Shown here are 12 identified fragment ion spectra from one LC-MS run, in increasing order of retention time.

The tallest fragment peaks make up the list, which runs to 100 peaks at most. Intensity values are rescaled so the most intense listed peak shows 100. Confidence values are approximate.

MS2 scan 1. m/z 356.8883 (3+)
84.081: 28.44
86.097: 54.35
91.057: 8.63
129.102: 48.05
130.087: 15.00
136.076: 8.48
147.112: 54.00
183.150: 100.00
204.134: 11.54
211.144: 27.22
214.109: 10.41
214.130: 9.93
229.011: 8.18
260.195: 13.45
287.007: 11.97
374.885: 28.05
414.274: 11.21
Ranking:
* SRAAGLVPLGK - probable
Bonds covered: 3 of 10
Peak identities:
mz,ion
147.112,y1
204.134,y2
414.274,y4
129.102,y1-H2O
130.087,y1-NH3
84.081,imm. K-NH3
86.097,imm. L/I

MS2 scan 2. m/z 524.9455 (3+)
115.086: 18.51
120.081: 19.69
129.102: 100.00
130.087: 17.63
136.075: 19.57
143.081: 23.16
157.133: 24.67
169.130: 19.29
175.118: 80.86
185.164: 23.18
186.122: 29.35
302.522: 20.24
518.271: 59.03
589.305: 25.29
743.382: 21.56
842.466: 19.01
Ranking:
* AEFRAPAVAAAGSQAR - probable
Bonds covered: 4 of 15
Peak identities:
mz,ion
175.118,y1
518.271,y5
589.305,y6
743.382,b7
115.086,internal AA-CO
143.081,internal AA
120.081,imm. F

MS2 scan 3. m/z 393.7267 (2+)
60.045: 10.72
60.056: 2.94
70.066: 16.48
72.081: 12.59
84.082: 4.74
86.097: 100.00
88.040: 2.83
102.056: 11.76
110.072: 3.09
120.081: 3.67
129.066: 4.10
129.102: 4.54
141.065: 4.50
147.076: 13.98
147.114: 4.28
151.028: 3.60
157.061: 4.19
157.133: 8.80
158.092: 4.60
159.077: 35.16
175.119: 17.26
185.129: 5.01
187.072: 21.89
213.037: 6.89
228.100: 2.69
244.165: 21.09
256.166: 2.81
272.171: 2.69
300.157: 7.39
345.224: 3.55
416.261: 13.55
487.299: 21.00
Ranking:
* DALAAGLR - secure
Bonds covered: 5 of 7
Peak identities:
mz,ion
175.119,y1
345.224,y3
416.261,y4
487.299,y5
187.072,b2
300.157,b3
158.092,y1-NH3
88.040,a1
159.077,a2
129.066,internal AG
157.133,internal AL-CO
185.129,internal AL
256.166,internal ALA
86.097,imm. L/I

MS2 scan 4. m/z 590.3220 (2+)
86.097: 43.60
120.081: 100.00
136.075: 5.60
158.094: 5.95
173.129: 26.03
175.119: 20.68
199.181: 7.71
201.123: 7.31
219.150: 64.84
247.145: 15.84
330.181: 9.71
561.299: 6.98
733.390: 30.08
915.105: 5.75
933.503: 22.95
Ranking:
* FVTVTAVTGER - probable
Bonds covered: 4 of 10
Peak identities:
mz,ion
175.119,y1
561.299,y5
733.390,y7
933.503,y9
247.145,b2
158.094,y1-NH3
330.181,b3-H2O
219.150,a2
173.129,internal VT-CO
201.123,internal VT
120.081,imm. F

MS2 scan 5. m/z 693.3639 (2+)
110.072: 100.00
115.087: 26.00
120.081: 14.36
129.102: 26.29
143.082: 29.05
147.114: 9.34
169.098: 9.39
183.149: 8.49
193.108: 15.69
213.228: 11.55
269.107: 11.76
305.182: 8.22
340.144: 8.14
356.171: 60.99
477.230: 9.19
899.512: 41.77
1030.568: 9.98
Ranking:
* FAHMPLVLGDGTK - probable
Bonds covered: 5 of 12
Peak identities:
mz,ion
147.114,y1
305.182,y3
477.230,y5
899.512,y9
1030.568,y10
356.171,b3
129.102,y1-H2O
269.107,internal HM
340.144,internal AHM
110.072,imm. H
120.081,imm. F

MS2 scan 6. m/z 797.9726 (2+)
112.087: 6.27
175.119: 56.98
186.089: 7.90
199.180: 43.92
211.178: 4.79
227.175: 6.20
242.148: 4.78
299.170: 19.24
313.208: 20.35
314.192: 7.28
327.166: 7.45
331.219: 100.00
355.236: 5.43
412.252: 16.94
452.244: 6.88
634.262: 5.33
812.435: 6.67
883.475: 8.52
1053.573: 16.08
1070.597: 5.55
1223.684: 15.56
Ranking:
* LIQGLGLAGVQVDRR - probable
Bonds covered: 6 of 14
Peak identities:
mz,ion
175.119,y1
331.219,y2
1070.597,y10
227.175,b2
355.236,b3
412.252,b4
313.208,y2-H2O
314.192,y2-NH3
812.435,y7-NH3
883.475,y8-NH3
1053.573,y10-NH3
1223.684,y12-NH3
199.180,a2
186.089,internal QG
242.148,internal IQ
299.170,internal IQG
112.087,imm. R-NH3

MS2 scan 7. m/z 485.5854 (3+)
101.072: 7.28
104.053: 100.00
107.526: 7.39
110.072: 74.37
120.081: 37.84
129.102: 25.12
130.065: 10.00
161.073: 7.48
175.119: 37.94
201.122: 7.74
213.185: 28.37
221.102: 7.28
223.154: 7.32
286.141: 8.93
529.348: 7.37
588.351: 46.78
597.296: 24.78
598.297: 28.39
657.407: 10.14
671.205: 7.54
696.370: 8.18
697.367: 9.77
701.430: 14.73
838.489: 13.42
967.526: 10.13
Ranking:
* MGDIAEHIAQLTR - probable
Bonds covered: 5 of 12
Peak identities:
mz,ion
175.119,y1
588.351,y5
701.430,y6
838.489,y7
967.526,y8
161.073,a2
286.141,internal GDI
101.072,imm. Q
104.053,imm. M
110.072,imm. H
Likely co-fragmented peptide: LDRPDVVQLLQR, charge 3, m/z 484.62; its peaks: y4 529.348, b5 597.296, y5 657.407, b6 696.370

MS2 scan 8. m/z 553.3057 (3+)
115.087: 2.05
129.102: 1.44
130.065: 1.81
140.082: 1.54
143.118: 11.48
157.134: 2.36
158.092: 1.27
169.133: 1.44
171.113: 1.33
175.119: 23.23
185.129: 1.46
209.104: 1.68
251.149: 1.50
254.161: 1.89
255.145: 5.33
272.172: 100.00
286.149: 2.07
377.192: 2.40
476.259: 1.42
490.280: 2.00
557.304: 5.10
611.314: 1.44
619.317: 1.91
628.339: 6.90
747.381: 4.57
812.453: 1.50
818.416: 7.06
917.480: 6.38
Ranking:
* VPAAHLEQALAGLDPR - probable
Bonds covered: 7 of 15
Peak identities:
mz,ion
175.119,y1
272.172,y2
557.304,y5
628.339,y6
812.453,y8
476.259,b5
917.480,b9
158.092,y1-NH3
254.161,y2-H2O
255.145,y2-NH3
611.314,y6-NH3
169.133,a2
143.118,internal GL-CO
157.134,internal AL-CO
171.113,internal GL
185.129,internal AL
209.104,internal AH
251.149,internal HL
377.192,internal PAAH
619.317,internal PAAHLE

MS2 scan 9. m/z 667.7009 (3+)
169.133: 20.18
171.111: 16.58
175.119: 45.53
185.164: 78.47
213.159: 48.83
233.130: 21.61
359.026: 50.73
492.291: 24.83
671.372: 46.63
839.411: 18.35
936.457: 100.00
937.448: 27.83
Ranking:
* VITKDNPLLAPTMDFIGR - probable
Bonds covered: 6 of 17
Peak identities:
mz,ion
175.119,y1
492.291,y4
839.411,y7
936.457,y8
213.159,b2
671.372,b6
185.164,a2
171.111,internal IG

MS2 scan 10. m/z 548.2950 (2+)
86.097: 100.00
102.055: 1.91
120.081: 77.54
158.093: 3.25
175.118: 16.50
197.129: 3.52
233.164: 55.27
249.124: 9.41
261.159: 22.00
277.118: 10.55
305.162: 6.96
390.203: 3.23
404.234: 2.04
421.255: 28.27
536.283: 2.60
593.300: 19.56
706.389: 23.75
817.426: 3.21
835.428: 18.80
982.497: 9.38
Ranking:
* IFEIGDVFR - secure
Bonds covered: 7 of 8
Peak identities:
mz,ion
175.118,y1
421.255,y3
536.283,y4
593.300,y5
706.389,y6
835.428,y7
982.497,y8
261.159,b2
390.203,b3
158.093,y1-NH3
305.162,y2-NH3
817.426,y7-H2O
233.164,a2
249.124,internal FE-CO
277.118,internal FE
86.097,imm. L/I
102.055,imm. E
120.081,imm. F

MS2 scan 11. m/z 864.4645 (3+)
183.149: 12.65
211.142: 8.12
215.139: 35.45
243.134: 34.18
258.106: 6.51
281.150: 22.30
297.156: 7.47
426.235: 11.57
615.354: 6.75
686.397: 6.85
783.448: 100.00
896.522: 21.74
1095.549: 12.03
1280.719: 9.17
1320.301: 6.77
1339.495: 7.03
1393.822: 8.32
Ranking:
* LEAGMPLYGHELGLDVLPAQAGLAR - probable
Bonds covered: 7 of 24
Peak identities:
mz,ion
615.354,y6
686.397,y7
783.448,y8
896.522,y9
1280.719,y13
1393.822,y14
243.134,b2
215.139,a2
183.149,internal PL-CO
211.142,internal PL
258.106,internal EAG
297.156,internal PAQ

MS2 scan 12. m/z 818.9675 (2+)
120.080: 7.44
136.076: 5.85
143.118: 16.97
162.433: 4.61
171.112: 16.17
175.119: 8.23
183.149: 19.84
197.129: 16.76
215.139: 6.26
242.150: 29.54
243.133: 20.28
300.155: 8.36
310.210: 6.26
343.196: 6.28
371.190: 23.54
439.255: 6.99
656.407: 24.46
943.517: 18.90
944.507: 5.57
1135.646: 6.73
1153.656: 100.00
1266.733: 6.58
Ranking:
* AGLELPLGTEPLTIGR - probable
Bonds covered: 6 of 15
Peak identities:
mz,ion
175.119,y1
656.407,y6
943.517,y9
1153.656,y11
1266.733,y12
242.150,b3
371.190,b4
1135.646,y11-H2O
343.196,a4
143.118,internal GL-CO
171.112,internal GL
197.129,internal LT-H2O
215.139,internal LT
243.133,internal LE
300.155,internal GLE

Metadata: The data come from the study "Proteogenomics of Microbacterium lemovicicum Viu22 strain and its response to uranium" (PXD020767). organism=Microbacterium sp. LEw-1055. Conditions of this sample: strain: Viu22. Proteins were cut into peptides with trypsin. The instrument was Q Exactive HF.